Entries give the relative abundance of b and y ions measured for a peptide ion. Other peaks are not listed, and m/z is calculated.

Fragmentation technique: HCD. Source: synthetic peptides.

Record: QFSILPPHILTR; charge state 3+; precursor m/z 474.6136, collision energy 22
[175.119,2%] <y_1>
[276.134,5%] <b_2>
[320.200,5%] <y_5²⁺>
[368.727,7%] <y_6²⁺>
[389.251,2%] <y_3>
[417.253,100%] <y_7²⁺>
[473.795,46%] <y_8²⁺>
[502.335,4%] <y_4>
[530.337,3%] <y_9²⁺>
[573.853,19%] <y_10²⁺>
[589.334,1%] <b_5>
[639.394,4%] <y_5>
[647.388,2%] <y_11²⁺>
[736.446,8%] <y_6>
[833.499,8%] <y_7>
[946.583,1%] <y_8>

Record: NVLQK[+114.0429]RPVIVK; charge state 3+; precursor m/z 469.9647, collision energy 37
[147.113,98%] <y_1>
[214.119,41%] <b_2>
[246.181,70%] <y_2>
[327.203,6%] <b_3>
[356.247,6%] <y_6²⁺>
[359.265,13%] <y_3>
[477.316,6%] <y_7²⁺>
[541.346,23%] <y_8²⁺>
[555.386,17%] <y_5>
[597.888,100%] <y_9²⁺>
[647.422,12%] <y_10²⁺>
[711.488,11%] <y_6>
[953.625,28%] <y_7>
[1081.684,12%] <y_8>

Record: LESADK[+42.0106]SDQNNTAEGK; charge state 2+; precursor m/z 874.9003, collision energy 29
[147.113,6%] <y_1>
[204.134,45%] <y_2>
[243.134,39%] <b_2>
[330.166,18%] <b_3>
[333.177,29%] <y_3>
[401.203,2%] <b_4>
[404.214,32%] <y_4>
[505.262,19%] <y_5>
[516.230,11%] <b_5>
[617.289,7%] <y_11²⁺>
[619.305,16%] <y_6>
[686.336,8%] <b_6>
[733.348,23%] <y_7>
[753.837,7%] <y_14²⁺>
[773.368,2%] <b_7>
[861.406,20%] <y_8>
[888.395,6%] <b_8>
[976.433,38%] <y_9>
[1016.453,2%] <b_9>
[1063.465,100%] <y_10>
[1233.571,27%] <y_11>
[1244.539,2%] <b_11>
[1348.598,30%] <y_12>
[1419.635,10%] <y_13>
[1506.667,18%] <y_14>

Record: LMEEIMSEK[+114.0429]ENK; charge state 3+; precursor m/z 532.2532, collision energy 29
[147.113,14%] <y_1>
[245.132,27%] <b_2>
[261.156,19%] <y_2>
[316.672,2%] <y_4²⁺>
[374.174,9%] <b_3>
[390.198,13%] <y_3>
[424.709,8%] <y_6²⁺>
[490.229,9%] <y_7²⁺>
[503.217,38%] <b_4>
[546.771,8%] <y_8²⁺>
[611.293,6%] <y_9²⁺>
[616.301,14%] <b_5>
[632.336,29%] <y_4>
[667.802,5%] <b_10²⁺>
[675.814,15%] <y_10²⁺>
[741.334,16%] <y_11²⁺>
[747.342,2%] <b_6>
[761.379,23%] <y_5>
[848.411,100%] <y_6>
[979.451,59%] <y_7>
[1092.535,20%] <y_8>
[1221.578,7%] <y_9>
[1350.621,2%] <y_10>

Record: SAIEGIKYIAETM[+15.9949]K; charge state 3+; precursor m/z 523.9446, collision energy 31
[147.113,10%] <y_1>
[159.076,49%] <b_2>
[262.623,4%] <y_4²⁺>
[272.160,19%] <b_3>
[294.148,9%] <y_2>
[298.141,3%] <y_5²⁺>
[354.683,2%] <y_6²⁺>
[395.196,21%] <y_3>
[401.203,4%] <b_4>
[458.225,5%] <b_5>
[500.263,22%] <y_8²⁺>
[523.798,19%] <b_10²⁺>
[524.238,25%] <y_4>
[556.805,7%] <y_9²⁺>
[571.309,7%] <b_6>
[585.315,64%] <y_10²⁺>
[595.276,58%] <y_5>
[649.837,100%] <y_11²⁺>
[699.404,5%] <b_7>
[706.379,94%] <y_12²⁺>
[708.360,20%] <y_6>
[741.897,13%] <y_13²⁺>
[862.467,25%] <b_8>
[871.423,30%] <y_7>
[975.551,2%] <b_9>
[999.518,13%] <y_8>
[1169.623,3%] <y_10>

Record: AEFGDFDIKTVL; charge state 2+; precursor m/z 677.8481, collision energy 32
[132.102,19%] <y_1>
[201.087,100%] <b_2>
[231.170,11%] <y_2>
[332.218,2%] <y_3>
[348.155,6%] <b_3>
[405.177,3%] <b_4>
[460.313,40%] <y_4>
[504.274,4%] <y_9²⁺>
[573.397,16%] <y_5>
[577.808,3%] <y_10²⁺>
[688.424,12%] <y_6>
[782.299,7%] <b_7>
[835.492,11%] <y_7>
[895.383,9%] <b_8>
[950.519,10%] <y_8>
[1007.541,22%] <y_9>
[1124.526,21%] <b_10>
[1154.609,15%] <y_10>
[1223.594,2%] <b_11>

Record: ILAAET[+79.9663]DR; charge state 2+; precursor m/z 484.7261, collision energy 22
[175.119,1%] <y_1>
[227.175,45%] <b_2>
[290.146,3%] <y_2>
[298.213,9%] <b_3>
[369.250,2%] <b_4>
[371.642,5%] <y_6²⁺>
[428.184,9%] <y_7²⁺>
[471.160,2%] <y_3>
[600.203,6%] <y_4>
[671.240,17%] <y_5>
[742.277,100%] <y_6>
[855.361,13%] <y_7>

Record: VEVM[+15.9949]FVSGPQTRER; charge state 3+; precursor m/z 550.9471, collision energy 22
[229.118,49%] <b_2>
[328.187,9%] <b_3>
[422.225,8%] <y_7²⁺>
[465.741,21%] <y_8²⁺>
[515.275,19%] <y_9²⁺>
[588.810,49%] <y_10²⁺>
[622.291,4%] <b_5>
[662.327,58%] <y_11²⁺>
[711.862,100%] <y_12²⁺>
[776.383,26%] <y_13²⁺>

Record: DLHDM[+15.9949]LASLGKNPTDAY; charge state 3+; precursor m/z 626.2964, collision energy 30
[182.081,100%] <y_1>
[229.118,9%] <b_2>
[253.118,16%] <y_2>
[314.623,3%] <b_5²⁺>
[366.177,11%] <b_3>
[368.145,2%] <y_3>
[371.165,5%] <b_6²⁺>
[406.684,5%] <b_7²⁺>
[450.200,6%] <b_8²⁺>
[469.193,2%] <y_4>
[481.204,5%] <b_4>
[489.748,1%] <y_9²⁺>
[566.246,8%] <y_5>
[599.300,3%] <b_11²⁺>
[628.240,16%] <b_5>
[656.322,8%] <b_12²⁺>
[680.289,2%] <y_6>
[698.842,3%] <y_13²⁺>
[704.848,1%] <b_13²⁺>
[741.324,20%] <b_6>
[755.372,4%] <b_14²⁺>
[808.384,3%] <y_7>
[812.361,15%] <b_7>
[812.885,16%] <b_15²⁺>
[848.404,15%] <b_16²⁺>
[865.405,21%] <y_8>
[899.393,12%] <b_8>
[978.489,3%] <y_9>
[1012.477,4%] <b_9>
[1065.521,7%] <y_10>
[1069.498,4%] <b_10>
[1197.593,2%] <b_11>

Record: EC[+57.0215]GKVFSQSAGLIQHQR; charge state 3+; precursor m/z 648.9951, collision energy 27
[175.119,18%] <y_1>
[220.622,9%] <y_3²⁺>
[284.651,9%] <y_4²⁺>
[290.081,27%] <b_2>
[303.178,27%] <y_2>
[341.193,27%] <y_5²⁺>
[397.735,9%] <y_6²⁺>
[426.246,36%] <y_7²⁺>
[440.236,45%] <y_3>
[461.764,18%] <y_8²⁺>
[505.281,27%] <y_9²⁺>
[568.295,100%] <y_4>
[569.310,27%] <y_10²⁺>
[574.265,9%] <b_5>
[576.261,27%] <b_11²⁺>
[612.826,27%] <y_11²⁺>
[632.803,9%] <b_12²⁺>
[681.379,82%] <y_5>
[686.360,55%] <y_12²⁺>
[735.894,55%] <y_13²⁺>
[794.463,18%] <y_6>
[799.942,9%] <y_14²⁺>
[828.452,73%] <y_15²⁺>
[851.485,91%] <y_7>
[922.522,36%] <y_8>
[1009.554,27%] <y_9>
[1151.515,18%] <b_11>

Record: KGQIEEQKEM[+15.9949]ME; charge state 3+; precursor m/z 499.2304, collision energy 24
[148.060,54%] <y_1>
[278.658,5%] <b_5²⁺>
[279.101,18%] <y_2>
[314.182,4%] <b_3>
[343.179,5%] <b_6²⁺>
[406.170,2%] <y_6²⁺>
[407.209,1%] <b_7²⁺>
[427.266,24%] <b_4>
[535.777,14%] <b_9²⁺>
[556.309,19%] <b_5>
[609.295,100%] <b_10²⁺>
[674.815,71%] <b_11²⁺>
[683.274,10%] <y_5>
[685.352,11%] <b_6>
[811.332,7%] <y_6>
[813.410,10%] <b_7>
[940.375,6%] <y_7>

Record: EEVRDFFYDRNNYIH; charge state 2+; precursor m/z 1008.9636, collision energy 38
[156.077,100%] <y_1>
[259.092,24%] <b_2>
[269.161,19%] <y_2>
[432.224,3%] <y_3>
[514.262,9%] <b_4>
[629.289,21%] <b_5>
[660.310,2%] <y_5>
[736.334,3%] <b_11²⁺>
[776.357,7%] <b_6>
[793.355,9%] <b_12²⁺>
[816.411,23%] <y_6>
[874.887,9%] <b_13²⁺>
[879.921,16%] <y_13²⁺>
[923.426,14%] <b_7>
[931.438,15%] <y_7>
[944.442,5%] <y_14²⁺>
[1086.489,11%] <b_8>
[1094.501,5%] <y_8>
[1201.516,32%] <b_9>
[1241.570,5%] <y_9>
[1388.638,10%] <y_10>
[1503.665,5%] <y_11>

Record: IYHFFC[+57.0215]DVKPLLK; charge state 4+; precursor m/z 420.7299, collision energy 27
[147.113,31%] <y_1>
[235.670,12%] <y_4²⁺>
[260.197,19%] <y_2>
[299.718,5%] <y_5²⁺>
[349.252,43%] <y_6²⁺>
[373.281,5%] <y_3>
[406.766,4%] <y_7²⁺>
[414.214,17%] <b_3>
[468.588,55%] <y_11³⁺>
[470.334,100%] <y_4>
[486.781,21%] <y_8²⁺>
[492.208,6%] <b_7²⁺>
[511.936,4%] <b_12³⁺>
[522.943,99%] <y_12³⁺>
[560.315,21%] <y_9²⁺>
[561.282,6%] <b_4>
[598.429,21%] <y_5>
[633.849,58%] <y_10²⁺>
[654.316,12%] <b_10²⁺>
[697.497,6%] <y_6>
[702.379,10%] <y_11²⁺>
[708.350,5%] <b_5>
[710.858,8%] <b_11²⁺>
[812.524,12%] <y_7>
[972.555,14%] <y_8>
[983.408,10%] <b_7>
[1082.476,4%] <b_8>
[1119.623,3%] <y_9>
[1210.571,1%] <b_9>

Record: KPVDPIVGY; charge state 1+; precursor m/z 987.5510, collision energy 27
[182.081,2%] <y_1>
[226.155,3%] <b_2>
[325.223,15%] <b_3>
[338.171,9%] <y_3>
[440.250,100%] <b_4>
[537.303,6%] <b_5>
[548.308,55%] <y_5>
[650.387,48%] <b_6>
[663.335,12%] <y_6>
[749.456,88%] <b_7>
[762.403,5%] <y_7>
[806.477,17%] <b_8>
[859.456,14%] <y_8>